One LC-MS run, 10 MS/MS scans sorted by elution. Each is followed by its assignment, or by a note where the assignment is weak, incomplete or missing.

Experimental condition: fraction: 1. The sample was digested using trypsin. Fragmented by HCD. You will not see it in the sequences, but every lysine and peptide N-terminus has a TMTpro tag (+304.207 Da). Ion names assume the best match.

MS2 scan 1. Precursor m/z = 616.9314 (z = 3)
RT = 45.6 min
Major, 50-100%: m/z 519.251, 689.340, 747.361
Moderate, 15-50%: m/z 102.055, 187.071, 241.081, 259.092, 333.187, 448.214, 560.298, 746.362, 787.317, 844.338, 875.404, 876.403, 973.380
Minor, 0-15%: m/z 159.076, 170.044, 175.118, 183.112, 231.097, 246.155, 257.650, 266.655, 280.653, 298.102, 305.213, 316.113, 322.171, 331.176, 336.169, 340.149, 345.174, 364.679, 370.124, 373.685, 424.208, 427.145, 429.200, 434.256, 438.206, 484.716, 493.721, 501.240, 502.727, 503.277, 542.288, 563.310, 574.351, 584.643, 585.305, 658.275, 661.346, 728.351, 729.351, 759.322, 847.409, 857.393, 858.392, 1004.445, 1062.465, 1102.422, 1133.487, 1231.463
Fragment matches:
102.055,Imm-E
159.076,int(SA)
175.118,y1
187.071,int(GE)
231.097,int(EE-CO)
241.081,int(EE-H2O)
246.155,y2
259.092,int(EE)
298.102,int(EGE-H2O)
305.213,whole tag
316.113,int(EGE)
333.187,y3
434.256,b1
448.214,y4
501.240,y5-H2O
503.277,b2-H3PO4
519.251,y5
560.298,b3-H3PO4
658.275,b3
689.340,b4-H3PO4
729.351,y7-H2O
746.362,b5-H3PO4
747.361,y7
759.322,a4
787.317,b4
844.338,b5
858.392,y8-H2O
875.404,b6-H3PO4
876.403,y8
973.380,b6
1004.445,b7-H3PO4
1062.465,y10
1102.422,b7
1133.487,b8-H3PO4
1231.463,b8
Shortlist:
1) ES[Phospho]GEGEEEVADSAR | 99%
Mods: phosphorylation on S2 | Molecular formula: C64[13C]7H115N18[15N]2O35P | Precursor error: -1.3 ppm | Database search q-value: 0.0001 | Precursor neutral mass: 1847.772 Da

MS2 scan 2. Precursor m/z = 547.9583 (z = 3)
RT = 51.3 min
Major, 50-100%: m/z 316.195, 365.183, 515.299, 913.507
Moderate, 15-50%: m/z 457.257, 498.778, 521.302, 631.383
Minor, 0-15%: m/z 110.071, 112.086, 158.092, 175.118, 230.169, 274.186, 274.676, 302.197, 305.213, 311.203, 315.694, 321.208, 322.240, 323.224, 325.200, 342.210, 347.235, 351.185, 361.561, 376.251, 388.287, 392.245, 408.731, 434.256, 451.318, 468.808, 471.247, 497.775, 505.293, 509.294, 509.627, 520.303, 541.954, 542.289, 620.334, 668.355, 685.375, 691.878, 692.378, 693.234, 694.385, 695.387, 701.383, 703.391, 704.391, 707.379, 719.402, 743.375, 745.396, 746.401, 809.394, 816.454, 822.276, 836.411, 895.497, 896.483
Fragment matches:
112.086,Imm-R-NH3
158.092,y1-NH3
175.118,y1
274.676,b2 2+
305.213,whole tag
316.195,b3-H3PO4 2+
365.183,b3 2+
392.245,b1
408.731,y8 2+
457.257,y9 2+
498.778,y10-H3PO4 2+
515.299,prec-H3PO4 3+
541.954,prec-H2O 3+
542.289,prec-H2O 3+ isotope
620.334,y6
631.383,b3-H3PO4
719.402,y7
816.454,y8
895.497,y9-H2O
896.483,y9-NH3
913.507,y9
Shortlist:
1) SRT[Phospho]PPVALSSSR | 99%
Mods: phosphorylation on T3 | Molecular formula: C60[13C]7H118N19[15N]2O24P | Precursor error: -2.5 ppm | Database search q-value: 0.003 | Precursor neutral mass: 1640.853 Da

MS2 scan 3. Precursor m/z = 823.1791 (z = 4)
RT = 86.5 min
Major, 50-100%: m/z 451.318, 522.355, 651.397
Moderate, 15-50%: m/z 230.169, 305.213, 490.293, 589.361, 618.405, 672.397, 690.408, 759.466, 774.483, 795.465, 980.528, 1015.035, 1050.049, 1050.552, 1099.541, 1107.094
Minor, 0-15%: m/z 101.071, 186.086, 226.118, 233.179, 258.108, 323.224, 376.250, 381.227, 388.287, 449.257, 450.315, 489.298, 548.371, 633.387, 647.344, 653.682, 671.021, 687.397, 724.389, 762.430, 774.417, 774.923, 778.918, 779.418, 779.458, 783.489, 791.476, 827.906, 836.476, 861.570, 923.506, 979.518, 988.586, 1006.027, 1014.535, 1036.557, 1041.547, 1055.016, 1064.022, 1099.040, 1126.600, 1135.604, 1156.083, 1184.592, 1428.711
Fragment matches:
101.071,Imm-Q
186.086,int(GQ)
226.118,int(PQ)
258.108,int(QE)
305.213,whole tag
376.250,b1
381.227,y4-H2O 2+
451.318,y1
490.293,b2
522.355,y2
589.361,b3
633.387,y3-H2O
651.397,y3
672.397,b4-H2O
690.408,b4
762.430,y4-NH3
778.918,b12-H3PO4 2+
779.418,b12-H3PO4 2+ isotope
779.458,y4
827.906,b12 2+
836.476,y5
923.506,y6
980.528,y7
1014.535,b17-H3PO4 2+
1015.035,b17-H3PO4 2+ isotope
1050.049,b18-H3PO4 2+
1055.016,b17-NH3 2+
1099.040,b18 2+
Shortlist:
1) ANVTPQS[Phospho]SSELRPTTTAALGSGQEAK | 30%
2) ANVTPQSS[Phospho]SELRPTTTAALGSGQEAK | 25%
3) ANVTPQSSS[Phospho]ELRPTTTAALGSGQEAK | 15%
4) ANVT[Phospho]PQSSSELRPTTTAALGSGQEAK | 15%
The peaks do not settle the modification site.
Precursor neutral mass: 3288.687 Da

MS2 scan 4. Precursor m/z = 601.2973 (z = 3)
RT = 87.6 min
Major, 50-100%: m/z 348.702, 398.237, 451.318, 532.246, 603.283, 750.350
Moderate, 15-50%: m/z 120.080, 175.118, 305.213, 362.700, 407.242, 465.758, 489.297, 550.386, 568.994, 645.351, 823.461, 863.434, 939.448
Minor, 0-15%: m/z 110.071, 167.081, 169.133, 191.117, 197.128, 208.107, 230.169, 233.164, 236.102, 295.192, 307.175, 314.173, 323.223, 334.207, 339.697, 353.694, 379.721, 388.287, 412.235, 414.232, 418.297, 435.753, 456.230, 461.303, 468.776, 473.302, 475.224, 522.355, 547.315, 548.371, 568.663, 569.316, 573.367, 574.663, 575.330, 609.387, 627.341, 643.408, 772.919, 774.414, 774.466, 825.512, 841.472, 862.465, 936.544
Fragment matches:
120.080,Imm-F
169.133,int(PV-CO)
175.118,y1
197.128,int(PV)
305.213,whole tag
461.303,a2
475.224,y4
489.297,b2
532.246,y5
603.283,y6
645.351,b4-H3PO4
750.350,y7
841.472,b6-H3PO4
863.434,y8
939.448,b6
Shortlist:
1) PSSS[Phospho]PVIFAGGQDR | 75%
2) PSS[Phospho]SPVIFAGGQDR | 20%
The peaks do not settle the modification site.
Precursor neutral mass: 1800.870 Da

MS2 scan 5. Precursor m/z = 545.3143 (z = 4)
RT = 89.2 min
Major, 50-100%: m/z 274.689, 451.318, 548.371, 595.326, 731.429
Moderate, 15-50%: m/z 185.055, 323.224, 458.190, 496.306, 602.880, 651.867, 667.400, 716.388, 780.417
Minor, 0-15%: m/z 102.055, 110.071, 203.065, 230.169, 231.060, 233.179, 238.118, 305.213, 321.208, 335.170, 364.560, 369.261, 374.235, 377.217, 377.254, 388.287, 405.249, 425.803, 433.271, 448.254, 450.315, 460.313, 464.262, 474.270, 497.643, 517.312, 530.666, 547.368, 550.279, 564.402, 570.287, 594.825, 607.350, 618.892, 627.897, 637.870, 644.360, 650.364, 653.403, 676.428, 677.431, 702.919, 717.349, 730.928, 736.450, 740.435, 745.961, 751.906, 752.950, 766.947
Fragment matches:
102.055,Imm-E
274.689,y2 2+
305.213,whole tag
369.261,b1 2+
374.235,y5 2+
425.803,b2 2+
451.318,y1
460.313,b3-H3PO4 2+
548.371,y2
595.326,b5 2+
602.880,b6-H3PO4 2+
651.867,b6 2+
667.400,b7-H3PO4 2+
676.428,y4
702.919,b8-H3PO4 2+
716.388,b7 2+
731.429,b9-H3PO4 2+
751.906,b8 2+
766.947,b10-H3PO4 2+
780.417,b9 2+
Shortlist:
1) KLS[Phospho]GDLEAGAPK | 98%
Mods: phosphorylation on S3 | Molecular formula: C75[13C]21H164N17[15N]6O30P | Precursor error: +0.1 ppm | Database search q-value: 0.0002 | Precursor neutral mass: 2177.228 Da

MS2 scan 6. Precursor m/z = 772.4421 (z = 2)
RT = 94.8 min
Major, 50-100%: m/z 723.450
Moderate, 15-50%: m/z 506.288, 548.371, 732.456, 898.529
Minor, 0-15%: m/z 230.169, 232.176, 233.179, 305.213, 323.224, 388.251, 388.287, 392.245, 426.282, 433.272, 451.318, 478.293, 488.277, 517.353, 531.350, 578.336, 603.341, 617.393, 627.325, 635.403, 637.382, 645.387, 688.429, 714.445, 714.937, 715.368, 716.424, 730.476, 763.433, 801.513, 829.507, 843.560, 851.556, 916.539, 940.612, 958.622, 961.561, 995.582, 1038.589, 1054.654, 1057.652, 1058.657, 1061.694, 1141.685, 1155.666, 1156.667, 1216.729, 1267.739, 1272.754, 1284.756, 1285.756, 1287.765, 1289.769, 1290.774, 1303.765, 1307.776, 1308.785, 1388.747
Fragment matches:
305.213,whole tag
392.245,b1
451.318,y1
478.293,a2
488.277,b2-H2O
506.288,b2
548.371,y2
603.341,b3
617.393,y3-H3PO4
688.429,a4
715.368,y3
716.424,b4
723.450,prec-H3PO4 2+
730.476,y4-H3PO4
763.433,prec-H2O 2+
801.513,a5
829.507,b5
843.560,y5-H3PO4
898.529,b6-H3PO4
940.612,y6-H3PO4
995.582,b7-H3PO4
1038.589,y6
1054.654,y7-H3PO4
Shortlist:
1) SNPLLS[Phospho]PK | 99%
Mods: phosphorylation on S6 | Molecular formula: C54[13C]14H117N12[15N]4O21P | Precursor error: +1.8 ppm | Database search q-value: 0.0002 | Precursor neutral mass: 1542.870 Da

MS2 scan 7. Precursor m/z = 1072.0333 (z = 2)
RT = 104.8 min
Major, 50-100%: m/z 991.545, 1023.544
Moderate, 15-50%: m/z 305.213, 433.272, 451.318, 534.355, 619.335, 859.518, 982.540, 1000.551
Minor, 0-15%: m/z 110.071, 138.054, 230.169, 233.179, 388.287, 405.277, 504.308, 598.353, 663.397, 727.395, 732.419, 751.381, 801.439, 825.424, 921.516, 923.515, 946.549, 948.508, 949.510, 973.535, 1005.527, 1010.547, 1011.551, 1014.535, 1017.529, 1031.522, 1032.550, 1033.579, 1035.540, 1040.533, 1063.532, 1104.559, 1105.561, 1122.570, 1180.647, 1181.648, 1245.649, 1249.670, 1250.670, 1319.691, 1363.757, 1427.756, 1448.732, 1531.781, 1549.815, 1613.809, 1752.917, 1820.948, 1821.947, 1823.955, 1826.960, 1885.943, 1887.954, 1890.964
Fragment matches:
305.213,whole tag
405.277,a1
433.272,b1
451.318,y1
504.308,b2
534.355,y2-CH4SO
598.353,y2
619.335,b3
663.397,y3-CH4SO
727.395,y3
732.419,b4
801.439,b5-H3PO4
859.518,y5-CH4SO
923.515,y5
946.549,y6-CH4SO
948.508,b6-H3PO4
1010.547,y6
1011.551,y6 isotope
1033.579,y7-CH4SO
1035.540,b7-H3PO4
1122.570,b8-H3PO4
1180.647,y8-CH4SO
1181.648,y8-CH4SO isotope
Shortlist:
1) QADLS[Phospho]FSSPVEM[Oxidation]K | 80%
2) QADLSFS[Phospho]SPVEM[Oxidation]K | 15%
The peaks do not settle the modification site.
Precursor neutral mass: 2142.052 Da

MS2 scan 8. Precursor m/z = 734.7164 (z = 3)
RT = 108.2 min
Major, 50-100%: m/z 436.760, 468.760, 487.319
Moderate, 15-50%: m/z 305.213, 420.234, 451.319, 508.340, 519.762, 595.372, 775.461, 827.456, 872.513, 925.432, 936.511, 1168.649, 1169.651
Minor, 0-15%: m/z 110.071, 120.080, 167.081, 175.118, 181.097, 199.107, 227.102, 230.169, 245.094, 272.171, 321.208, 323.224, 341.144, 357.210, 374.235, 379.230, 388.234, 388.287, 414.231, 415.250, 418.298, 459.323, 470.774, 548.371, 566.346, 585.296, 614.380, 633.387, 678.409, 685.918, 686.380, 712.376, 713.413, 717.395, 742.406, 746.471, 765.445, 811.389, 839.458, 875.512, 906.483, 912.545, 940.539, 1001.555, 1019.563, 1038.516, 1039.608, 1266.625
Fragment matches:
199.107,int(PE-CO)
227.102,int(PE)
245.094,int(PM[Oxidation])
305.213,whole tag
341.144,int(PEN)
388.234,y5-CH4SO 2+
420.234,y5 2+
436.760,y6-CH4SO 2+
451.319,y1
468.760,y6 2+
487.319,b2-H3PO4
508.340,y2
585.296,b2
595.372,y3
678.409,y4-CH4SO
713.413,b4-H3PO4
742.406,y4
775.461,y5-CH4SO
811.389,b4
827.456,b5-H3PO4
839.458,y5
872.513,y6-CH4SO
925.432,b5
936.511,y6
940.539,b6-H3PO4
1001.555,y7-CH4SO
1038.516,b6
1039.608,b7-H3PO4
1168.649,b8-H3PO4
1169.651,b8-H3PO4 isotope
1266.625,b8
Shortlist:
1) S[Phospho]LPENIVEPPM[Oxidation]SGK | 99%
Mods: phosphorylation on S1 and oxidation on M11 | Molecular formula: C81[13C]14H159N18[15N]4O32PS | Precursor error: -1.2 ppm | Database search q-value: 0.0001 | Precursor neutral mass: 2201.127 Da

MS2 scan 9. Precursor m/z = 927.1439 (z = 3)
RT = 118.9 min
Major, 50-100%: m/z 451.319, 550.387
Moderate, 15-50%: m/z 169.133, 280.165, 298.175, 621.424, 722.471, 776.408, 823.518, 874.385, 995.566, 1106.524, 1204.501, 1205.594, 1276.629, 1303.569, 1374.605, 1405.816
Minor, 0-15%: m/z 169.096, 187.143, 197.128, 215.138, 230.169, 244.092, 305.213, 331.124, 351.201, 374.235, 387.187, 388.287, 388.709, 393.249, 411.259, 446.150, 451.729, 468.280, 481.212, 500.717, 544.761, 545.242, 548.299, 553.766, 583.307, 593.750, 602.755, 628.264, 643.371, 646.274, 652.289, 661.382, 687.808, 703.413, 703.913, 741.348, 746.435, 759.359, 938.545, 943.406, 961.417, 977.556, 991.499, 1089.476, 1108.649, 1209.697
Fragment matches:
169.096,int(AP)
169.133,int(PV-CO)
187.143,int(TL-CO)
197.128,int(PV)
215.138,int(TL)
244.092,int(GAD)
280.165,int(PVT-H2O)
298.175,int(PVT)
305.213,whole tag
331.124,int(DSGA)
387.187,int(TLGD)
411.259,int(PVTL)
451.319,y1
468.280,int(PVTLG)
548.299,b3-H3PO4
550.387,y2
583.307,int(PVTLGD)
621.424,y3
628.264,b3-H2O
646.274,b3
661.382,b4-H3PO4
703.413,y11 2+
703.913,y11 2+ isotope
722.471,y4
741.348,b4-H2O
759.359,b4
776.408,b5-H3PO4
823.518,y5
874.385,b5
938.545,y6
943.406,b6-H2O
961.417,b6
977.556,y7-H2O
991.499,b8-H3PO4
995.566,y7
1089.476,b8
1106.524,b9-H3PO4
1108.649,y8
1204.501,b9
1205.594,b10-H3PO4
1209.697,y9
1276.629,b11-H3PO4
1303.569,b10
1374.605,b11
1405.816,y11
Shortlist:
1) S[Phospho]SSLDSGADVAPVTLGDTTAVK | 80%
2) SS[Phospho]SLDSGADVAPVTLGDTTAVK | 15%
The peaks do not settle the modification site.
Precursor neutral mass: 2778.410 Da

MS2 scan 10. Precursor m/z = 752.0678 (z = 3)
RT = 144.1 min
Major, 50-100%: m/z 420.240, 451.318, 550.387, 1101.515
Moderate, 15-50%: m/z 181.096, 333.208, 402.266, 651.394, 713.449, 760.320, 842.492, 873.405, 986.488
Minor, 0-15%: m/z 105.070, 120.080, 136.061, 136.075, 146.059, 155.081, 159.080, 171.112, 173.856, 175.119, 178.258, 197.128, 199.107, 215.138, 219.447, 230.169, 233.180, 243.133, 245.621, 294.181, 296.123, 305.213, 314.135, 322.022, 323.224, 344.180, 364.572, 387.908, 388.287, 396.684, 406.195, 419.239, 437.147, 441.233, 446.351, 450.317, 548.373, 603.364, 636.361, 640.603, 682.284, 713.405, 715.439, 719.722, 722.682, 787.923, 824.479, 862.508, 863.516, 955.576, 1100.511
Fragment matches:
136.075,Imm-Y
171.112,int(PT-CO)
181.096,int(PT-H2O)
197.128,int(TL-H2O)
199.107,int(PT)
215.138,int(TL)
243.133,int(LE)
296.123,int(DPT-H2O)
305.213,whole tag
314.135,int(DPT)
344.180,int(TLE)
406.195,int(LEY)
420.240,b1
441.233,int(PTLE)
451.318,y1
550.387,y2
682.284,int(PY[Phospho]LLD)
713.449,y3
760.320,b3
824.479,y4-H2O
842.492,y4
873.405,b4
955.576,y5
986.488,b5
1101.515,b6
Shortlist:
1) DPY[Phospho]LLDPTLEYVK | 99%
Mods: phosphorylation on Y3 | Molecular formula: C90[13C]14H163N16[15N]4O32P | Precursor error: -0.7 ppm | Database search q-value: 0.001 | Precursor neutral mass: 2253.182 Da